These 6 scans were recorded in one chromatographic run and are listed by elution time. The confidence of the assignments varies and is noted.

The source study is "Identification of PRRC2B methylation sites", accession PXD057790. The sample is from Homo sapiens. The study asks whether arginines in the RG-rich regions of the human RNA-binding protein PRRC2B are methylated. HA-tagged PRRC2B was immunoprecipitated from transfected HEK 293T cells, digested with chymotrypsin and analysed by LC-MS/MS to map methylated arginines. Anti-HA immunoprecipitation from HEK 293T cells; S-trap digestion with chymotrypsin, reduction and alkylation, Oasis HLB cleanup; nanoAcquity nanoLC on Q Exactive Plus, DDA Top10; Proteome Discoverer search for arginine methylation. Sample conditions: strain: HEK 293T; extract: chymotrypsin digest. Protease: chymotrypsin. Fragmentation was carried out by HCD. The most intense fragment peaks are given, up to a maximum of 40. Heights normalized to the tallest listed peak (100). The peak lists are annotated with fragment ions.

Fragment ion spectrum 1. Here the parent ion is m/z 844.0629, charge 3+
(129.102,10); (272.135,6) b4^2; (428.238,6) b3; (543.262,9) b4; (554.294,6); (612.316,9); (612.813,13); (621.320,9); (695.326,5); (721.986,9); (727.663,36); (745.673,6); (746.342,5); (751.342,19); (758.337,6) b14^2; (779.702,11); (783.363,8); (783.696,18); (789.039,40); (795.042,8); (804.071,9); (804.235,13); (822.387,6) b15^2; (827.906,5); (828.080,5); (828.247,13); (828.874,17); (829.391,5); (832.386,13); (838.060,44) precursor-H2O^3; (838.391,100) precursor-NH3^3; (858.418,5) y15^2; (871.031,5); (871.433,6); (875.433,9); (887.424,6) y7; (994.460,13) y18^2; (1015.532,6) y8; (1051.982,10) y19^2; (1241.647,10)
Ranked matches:
  RRDDNSAANNSANEKERHDAIF 60%

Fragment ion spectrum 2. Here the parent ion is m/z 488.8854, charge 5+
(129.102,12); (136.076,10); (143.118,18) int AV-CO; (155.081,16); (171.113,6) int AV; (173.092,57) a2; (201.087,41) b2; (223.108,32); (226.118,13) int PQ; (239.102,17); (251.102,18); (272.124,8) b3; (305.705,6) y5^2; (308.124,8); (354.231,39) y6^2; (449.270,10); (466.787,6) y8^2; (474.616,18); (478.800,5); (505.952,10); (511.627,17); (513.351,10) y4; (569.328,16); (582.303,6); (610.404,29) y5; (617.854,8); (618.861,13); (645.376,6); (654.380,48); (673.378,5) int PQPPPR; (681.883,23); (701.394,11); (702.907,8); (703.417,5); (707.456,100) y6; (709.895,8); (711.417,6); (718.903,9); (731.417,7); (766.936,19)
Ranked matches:
  AEAVGASRVVRKAPDPQPPPRKL picked at isotope +1 90%
Chemical formula: C107H183N35O30; Residues the ladder does not order: A1-E2, V4-D15, P16-Q17, P20-L23

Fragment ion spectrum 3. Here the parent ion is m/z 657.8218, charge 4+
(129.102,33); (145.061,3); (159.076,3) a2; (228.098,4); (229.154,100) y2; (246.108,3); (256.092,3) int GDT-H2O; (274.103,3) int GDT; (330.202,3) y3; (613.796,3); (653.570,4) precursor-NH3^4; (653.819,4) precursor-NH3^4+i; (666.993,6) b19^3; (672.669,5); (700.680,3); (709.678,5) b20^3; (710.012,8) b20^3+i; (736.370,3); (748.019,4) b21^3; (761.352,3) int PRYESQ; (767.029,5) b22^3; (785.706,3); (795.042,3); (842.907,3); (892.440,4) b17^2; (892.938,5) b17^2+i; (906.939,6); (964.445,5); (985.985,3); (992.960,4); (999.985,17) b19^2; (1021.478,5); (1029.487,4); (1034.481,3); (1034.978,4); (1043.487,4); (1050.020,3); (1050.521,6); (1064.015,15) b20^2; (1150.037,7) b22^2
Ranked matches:
  GEKPVRPGGGDTSPRYESQQN(deam)GTPL 85%
Chemical formula: C110H174N34O41; Residues the ladder does not order: G1-E17, S18-Q19, P24-L25

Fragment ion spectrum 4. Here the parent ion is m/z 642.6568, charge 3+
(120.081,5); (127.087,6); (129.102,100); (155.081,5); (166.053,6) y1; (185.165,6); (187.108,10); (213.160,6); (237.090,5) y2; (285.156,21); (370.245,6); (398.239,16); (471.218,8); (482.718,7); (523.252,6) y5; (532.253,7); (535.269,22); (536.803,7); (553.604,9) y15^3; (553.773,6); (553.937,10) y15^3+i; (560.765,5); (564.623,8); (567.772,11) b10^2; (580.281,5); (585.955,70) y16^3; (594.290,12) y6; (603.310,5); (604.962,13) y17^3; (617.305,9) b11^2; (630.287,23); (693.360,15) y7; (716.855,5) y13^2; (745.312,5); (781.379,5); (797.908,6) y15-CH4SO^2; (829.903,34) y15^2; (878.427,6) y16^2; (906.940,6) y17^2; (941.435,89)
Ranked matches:
  LGPPESMREHVVAASKAM(ox) 99%
Chemical formula: C81H136N24O26S2; Residues the ladder does not order: P4-E5, S6-H10, A14-K16

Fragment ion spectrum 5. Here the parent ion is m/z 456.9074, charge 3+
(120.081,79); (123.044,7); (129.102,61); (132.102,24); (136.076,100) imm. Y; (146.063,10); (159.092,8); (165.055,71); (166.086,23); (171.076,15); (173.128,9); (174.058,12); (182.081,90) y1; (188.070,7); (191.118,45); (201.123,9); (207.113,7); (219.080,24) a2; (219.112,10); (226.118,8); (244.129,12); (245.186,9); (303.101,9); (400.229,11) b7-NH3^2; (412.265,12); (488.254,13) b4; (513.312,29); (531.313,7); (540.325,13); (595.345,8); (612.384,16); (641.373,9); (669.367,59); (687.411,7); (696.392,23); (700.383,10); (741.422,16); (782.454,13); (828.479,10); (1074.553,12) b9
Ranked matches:
  DMKIKSLEEIY 85%
Chemical formula: C61H101N13O20S; Residues the ladder does not order: D1-I4, K5-E9

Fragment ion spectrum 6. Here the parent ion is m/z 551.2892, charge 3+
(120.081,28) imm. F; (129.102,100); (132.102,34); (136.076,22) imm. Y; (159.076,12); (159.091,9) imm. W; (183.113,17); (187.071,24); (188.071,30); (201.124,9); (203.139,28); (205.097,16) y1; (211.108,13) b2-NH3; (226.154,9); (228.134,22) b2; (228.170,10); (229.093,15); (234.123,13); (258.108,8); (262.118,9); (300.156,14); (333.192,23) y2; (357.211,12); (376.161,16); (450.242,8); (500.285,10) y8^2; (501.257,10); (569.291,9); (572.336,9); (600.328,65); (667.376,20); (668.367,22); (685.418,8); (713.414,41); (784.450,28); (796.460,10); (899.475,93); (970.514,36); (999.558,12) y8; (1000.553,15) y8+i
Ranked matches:
  LNN(deam)FYPKDINVKW 70%
  LNNFYPKDINVKW picked at isotope +1 5%